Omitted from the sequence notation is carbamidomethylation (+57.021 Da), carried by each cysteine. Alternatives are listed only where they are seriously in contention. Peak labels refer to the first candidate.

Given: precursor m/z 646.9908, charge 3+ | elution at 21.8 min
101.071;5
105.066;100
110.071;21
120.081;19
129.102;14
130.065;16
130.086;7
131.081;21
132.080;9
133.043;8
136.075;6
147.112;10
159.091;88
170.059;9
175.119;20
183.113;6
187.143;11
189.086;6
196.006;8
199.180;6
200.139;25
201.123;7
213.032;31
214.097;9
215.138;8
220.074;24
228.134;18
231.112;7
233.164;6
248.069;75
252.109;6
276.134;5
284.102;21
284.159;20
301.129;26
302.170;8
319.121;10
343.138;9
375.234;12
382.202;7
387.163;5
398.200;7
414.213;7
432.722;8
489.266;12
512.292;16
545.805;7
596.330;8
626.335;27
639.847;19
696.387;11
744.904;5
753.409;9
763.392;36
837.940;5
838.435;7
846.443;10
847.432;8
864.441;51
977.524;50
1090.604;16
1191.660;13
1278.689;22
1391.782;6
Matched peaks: H immonium = 110.07; C(cam) immonium = 133.04; W immonium = 159.09; y1 = 175.12; internal-LS-H2O = 183.11; internal-TI-CO = 187.14; internal-ST = 189.09; internal-NL-CO = 200.14; internal-LS = 201.12; internal-TI = 215.14; a2 = 220.07; internal-NL = 228.13; b2 = 248.07; internal-HN = 252.11; internal-LST-H2O = 284.16; internal-WN = 301.13; internal-LST = 302.17; y3 = 375.23; y6^2 = 382.20; internal-WNL = 414.21; y7^2 = 432.72; y8^2 = 489.27; y4 = 512.29; y9^2 = 545.81; y10^2 = 596.33; y5 = 626.34; y11^2 = 639.85; y12^2 = 696.39; y13-NH3^2 = 744.90; y13^2 = 753.41; y6 = 763.39; y14-NH3^2 = 837.94; y14-NH3^2 isotope = 838.44; y14^2 = 846.44; y7 = 864.44; y8 = 977.52; y9 = 1090.60; y10 = 1191.66; y11 = 1278.69; y12 = 1391.78
Top candidate: SCWNLSTILTHNHSLR - secure, 99%
Mods: only the fixed ones; Chemical formula: C83H131N27O25S; Precursor error: -1.3 ppm; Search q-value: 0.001; Organism: Mus musculus; Observed mass: 1937.951 Da; Residues the ladder does not order: S1-C2, S14-L15

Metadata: Sampled organism(s): Mus musculus. Digestion protease: trypsin. Mass spectrometer Q Exactive HF, fragmentation HCD.